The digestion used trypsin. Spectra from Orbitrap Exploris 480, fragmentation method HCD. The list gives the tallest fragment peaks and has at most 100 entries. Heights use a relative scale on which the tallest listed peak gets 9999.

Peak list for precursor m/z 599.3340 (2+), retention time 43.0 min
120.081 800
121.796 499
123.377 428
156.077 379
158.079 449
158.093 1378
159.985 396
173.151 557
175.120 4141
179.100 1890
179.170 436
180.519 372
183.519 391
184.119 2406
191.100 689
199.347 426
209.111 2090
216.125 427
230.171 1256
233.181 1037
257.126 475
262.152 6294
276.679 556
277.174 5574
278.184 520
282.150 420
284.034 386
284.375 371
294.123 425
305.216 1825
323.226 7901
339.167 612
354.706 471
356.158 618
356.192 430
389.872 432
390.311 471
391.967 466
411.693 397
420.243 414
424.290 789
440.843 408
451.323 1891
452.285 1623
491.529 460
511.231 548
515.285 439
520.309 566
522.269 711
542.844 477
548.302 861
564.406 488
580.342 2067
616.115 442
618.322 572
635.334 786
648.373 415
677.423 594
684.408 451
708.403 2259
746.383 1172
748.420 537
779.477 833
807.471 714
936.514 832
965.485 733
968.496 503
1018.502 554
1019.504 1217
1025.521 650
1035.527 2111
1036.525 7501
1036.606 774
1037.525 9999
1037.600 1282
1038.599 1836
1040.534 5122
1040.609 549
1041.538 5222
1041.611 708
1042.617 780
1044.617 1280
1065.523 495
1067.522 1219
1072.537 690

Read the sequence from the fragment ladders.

The 2+ precursor ion, m/z 599.3340, has neutral mass 1196.653 Da.

Stepping through the y ions from the C-terminus, beginning from water plus a proton (19.018):
y1 175.120: +156.102 = R
y2 262.152: +87.032 = S
y? 618.322: +356.170 = a gap, left open
y? 746.383: +128.061 = Q
Interval from the last y ion to the full peptide (MH+): 451.28 = F with the terminal +304.21

b series (read from the N-terminus; start 1.007, a proton):
b1 452.285: +451.278 = F with the terminal +304.21
b2 580.342: +128.057 = Q
b3 708.403: +128.061 = Q
b4 807.471: +99.068 = V
b5 936.514: +129.043 = E
From the last b ion up to MH+ less water: 243.14 = a gap that fits R + S (order open)

The peptide comes out as (+304.21)-FQQVESR, calculated mass 1196.647 Da.

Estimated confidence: very likely, 95%
Annotation: 175.120 [y1], 262.152 [y2], 618.322 [y5], 746.383 [y6], 452.285 [b1], 580.342 [b2], 708.403 [b3], 807.471 [b4], 936.514 [b5], 158.093 [y1-17], 424.290 [a1], 779.477 [a4], 120.081 [imm F], 305.216 [whole tag]